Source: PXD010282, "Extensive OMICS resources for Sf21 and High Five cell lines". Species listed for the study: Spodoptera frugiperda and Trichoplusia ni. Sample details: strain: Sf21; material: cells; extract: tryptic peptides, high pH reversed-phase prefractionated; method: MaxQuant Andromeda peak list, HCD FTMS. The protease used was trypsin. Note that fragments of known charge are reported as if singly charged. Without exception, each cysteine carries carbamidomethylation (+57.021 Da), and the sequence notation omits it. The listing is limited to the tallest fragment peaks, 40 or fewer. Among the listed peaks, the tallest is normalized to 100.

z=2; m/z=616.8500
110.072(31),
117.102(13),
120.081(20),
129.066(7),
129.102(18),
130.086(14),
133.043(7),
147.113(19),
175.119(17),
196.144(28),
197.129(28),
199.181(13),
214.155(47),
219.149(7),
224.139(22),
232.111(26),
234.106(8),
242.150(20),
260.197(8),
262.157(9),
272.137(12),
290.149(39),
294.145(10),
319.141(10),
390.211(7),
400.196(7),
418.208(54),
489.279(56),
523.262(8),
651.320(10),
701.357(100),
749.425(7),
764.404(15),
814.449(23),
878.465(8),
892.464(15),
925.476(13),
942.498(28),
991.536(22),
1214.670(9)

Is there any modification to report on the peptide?
Yes, this peptide has oxidation on M7.

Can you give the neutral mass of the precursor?
1231.685 Da, i.e. (m/z − 1.00728) × 2.

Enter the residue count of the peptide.
A total of 11 residues.

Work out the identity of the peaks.
y1 +K = 147.11, y2 +I = 260.20, y7 = 749.43, y8 +E = 878.47, b2 +QL = 242.15, y1-18 = 129.10, y1-17 = 130.09, b2-18 = 224.14, a2 = 214.16

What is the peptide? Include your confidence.
QLIEASM[Oxidation]AIIK (prob. 99%)

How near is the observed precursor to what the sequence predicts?
Compared with the calculated m/z (616.8496), the error amounts to +0.7 ppm.

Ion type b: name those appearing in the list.
b2.

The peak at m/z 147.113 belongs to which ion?
mz=147.113; ion=y1; description=the last residue (K), charge 1+